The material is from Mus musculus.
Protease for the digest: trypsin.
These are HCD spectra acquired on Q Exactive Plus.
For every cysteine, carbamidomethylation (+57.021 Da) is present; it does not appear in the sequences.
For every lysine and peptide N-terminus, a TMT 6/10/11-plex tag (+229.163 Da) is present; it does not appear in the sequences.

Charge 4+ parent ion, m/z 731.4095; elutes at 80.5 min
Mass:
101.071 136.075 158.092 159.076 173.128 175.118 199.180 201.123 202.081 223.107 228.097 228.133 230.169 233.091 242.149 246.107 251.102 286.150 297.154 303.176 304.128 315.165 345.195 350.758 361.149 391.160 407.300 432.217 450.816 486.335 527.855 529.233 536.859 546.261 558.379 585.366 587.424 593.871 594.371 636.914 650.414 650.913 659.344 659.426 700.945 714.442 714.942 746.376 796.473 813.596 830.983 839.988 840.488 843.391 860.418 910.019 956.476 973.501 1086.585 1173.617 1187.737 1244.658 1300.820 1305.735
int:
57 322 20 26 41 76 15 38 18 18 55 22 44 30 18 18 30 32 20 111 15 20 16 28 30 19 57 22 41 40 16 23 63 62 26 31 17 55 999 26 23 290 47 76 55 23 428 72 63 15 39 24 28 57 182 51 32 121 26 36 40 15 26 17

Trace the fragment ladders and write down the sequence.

The precursor at m/z 731.4095, charge 4+, has a neutral mass of 2921.609 Da.

In the y series, reading runs from the C-terminus and begins at water plus a proton (19.018):
y1 175.118: +156.100 = R
y2 303.176: +128.058 = Q
y3 432.217: +129.041 = E
y4 546.261: +114.044 = N
y5 659.344: +113.083 = L/I
y6 746.376: +87.032 = S
y7 860.418: +114.042 = N
y8 973.501: +113.083 = L/I
y9 1086.585: +113.084 = L/I
y10 1173.617: +87.032 = S
y11 1244.658: +71.041 = A
Subtract the last y ion from the whole peptide (MH+): 1677.96 = residues not identified by this step

Stepping through the b ions from the N-terminus, beginning from a proton (1.007):
b1 587.424: +586.417 = K(+229.16) with the terminal +229.16
b3 813.596: +226.172 = tentatively L/I + L/I
b? 1187.737: +374.141 = residues not identified by this step
b? 1300.820: +113.083 = L/I

b 1300.820 plus y 1244.658 differs from the neutral mass plus two protons by 378.15 = residues not identified by this step

From these steps alone: K[226.172][374.141]L[378.15]ASLLNSLNEQR. Mass does not tell L from I, so L stands for either.

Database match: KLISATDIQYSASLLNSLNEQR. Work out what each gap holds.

- LI: calculated 226.168, observed 226.172
- SATD: calculated 374.144, observed 374.141
- QYS: calculated 378.154, observed 378.15
Whole peptide: calculated 2921.623 Da, measured 2921.609.

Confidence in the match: 99%
Peak assignments:
ion	m/z
y_1	175.118
y_2	303.176
y_3	432.217
y_4	546.261
y_5	659.344
y_6	746.376
y_7	860.418
y_8	973.501
y_9	1086.585
y_10	1173.617
y_11	1244.658
b_1	587.424
b_2(2+)	350.758
b_3	813.596
b_3(2+)	407.300
b_4(2+)	450.816
b_5(2+)	486.335
b_6(2+)	536.859
b_7	1187.737
b_7(2+)	594.371
b_8	1300.820
b_8(2+)	650.913
b_9(2+)	714.942
b_10(2+)	796.473
b_11(2+)	839.988
y_1-NH3	158.092
y_2-NH3	286.150
y_4-NH3	529.233
y_7-NH3	843.391
y_8-NH3	956.476
b_6-H2O(2+)	527.855
b_7-H2O(2+)	585.366
b_11-H2O(2+)	830.983
b_13-H2O(2+)	910.019
SA internal	159.076
IS-CO internal	173.128
IS internal	201.123
NS internal	202.081
YS-CO internal	223.107
SAS-H2O internal	228.097
LN internal	228.133
YS-H2O internal	233.091
IQ internal	242.149
SAS internal	246.107
YS internal	251.102
LNS-H2O internal	297.154
LNS internal	315.165
imm. Q	101.071
imm. Y	136.075
intact tag	230.169
b_11(2+) iso1	840.488